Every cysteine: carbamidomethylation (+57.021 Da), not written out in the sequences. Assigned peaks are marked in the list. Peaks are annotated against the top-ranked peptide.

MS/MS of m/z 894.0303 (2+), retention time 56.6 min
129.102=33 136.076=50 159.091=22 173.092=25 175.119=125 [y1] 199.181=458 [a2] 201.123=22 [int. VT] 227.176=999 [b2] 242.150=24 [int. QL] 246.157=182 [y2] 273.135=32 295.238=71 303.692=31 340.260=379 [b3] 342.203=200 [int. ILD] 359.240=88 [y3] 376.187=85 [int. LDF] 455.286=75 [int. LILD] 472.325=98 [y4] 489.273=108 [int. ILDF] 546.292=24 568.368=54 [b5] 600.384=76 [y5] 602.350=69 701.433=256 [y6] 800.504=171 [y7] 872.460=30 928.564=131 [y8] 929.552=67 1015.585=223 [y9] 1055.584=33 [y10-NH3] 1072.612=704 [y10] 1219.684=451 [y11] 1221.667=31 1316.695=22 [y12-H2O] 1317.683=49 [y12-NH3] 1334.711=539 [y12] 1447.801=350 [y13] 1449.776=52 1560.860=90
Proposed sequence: ILILDFGSQVTQLIAR (99%)
Precursor error: +6.0 ppm
Backbone bonds with an ion: 14 of 15
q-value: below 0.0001
Measured neutral mass: 1786.046 Da
Order not shown by the fragments: none

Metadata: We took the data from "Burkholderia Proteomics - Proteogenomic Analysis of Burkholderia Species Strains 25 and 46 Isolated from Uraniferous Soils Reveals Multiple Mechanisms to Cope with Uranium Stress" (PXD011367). organism=Burkholderia sp. H5.7(2011). Experimental condition: strain: SRS-46; genome: SAMN08567954; material: cells; treatment: untreated (no uranium); dose: 0 µM uranium; time: 1 day; medium: 4 M medium with 0.04% yeast extract. Digestion of the proteins employed trypsin. Instrument: Q Exactive.